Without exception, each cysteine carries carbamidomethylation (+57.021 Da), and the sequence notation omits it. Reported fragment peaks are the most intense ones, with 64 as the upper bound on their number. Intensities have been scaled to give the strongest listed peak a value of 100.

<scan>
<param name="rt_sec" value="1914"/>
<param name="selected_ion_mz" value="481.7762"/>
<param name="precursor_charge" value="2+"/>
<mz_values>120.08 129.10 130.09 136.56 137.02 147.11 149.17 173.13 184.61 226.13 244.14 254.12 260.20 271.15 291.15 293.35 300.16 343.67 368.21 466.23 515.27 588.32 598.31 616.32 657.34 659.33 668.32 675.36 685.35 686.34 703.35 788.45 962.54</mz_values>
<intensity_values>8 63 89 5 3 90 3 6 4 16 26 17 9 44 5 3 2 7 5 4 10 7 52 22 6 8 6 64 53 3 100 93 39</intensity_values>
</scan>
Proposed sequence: RNPFTSIK
Certainty: near certain
Next best: n/a
Modifications: none; Formula: C43H71N13O12; Calculated monoisotopic mass: 961.5345 Da; Bond coverage: 6 of 7; Neutral mass: 961.538 Da; Order taken from the database: R1-N2
Assigned peaks: 703.35 b6 | 147.11 y1 | 130.09 y1-NH3 | 675.36 a6 | 129.10 y1-H2O | 685.35 b6-H2O | 598.31 b5-H2O | 271.15 b2 | 616.32 b5 | 254.12 b2-NH3 | 515.27 b4 | 260.20 y2 | 120.08 imm. F | 588.32 a5 | 368.21 b3

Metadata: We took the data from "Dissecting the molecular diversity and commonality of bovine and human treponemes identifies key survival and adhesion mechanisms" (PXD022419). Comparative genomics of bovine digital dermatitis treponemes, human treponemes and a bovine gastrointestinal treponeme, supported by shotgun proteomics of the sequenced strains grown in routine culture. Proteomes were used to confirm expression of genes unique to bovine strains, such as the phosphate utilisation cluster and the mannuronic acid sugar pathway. Sample details: material: cell pellet. The protease used was trypsin. The peptides were measured on Q Exactive.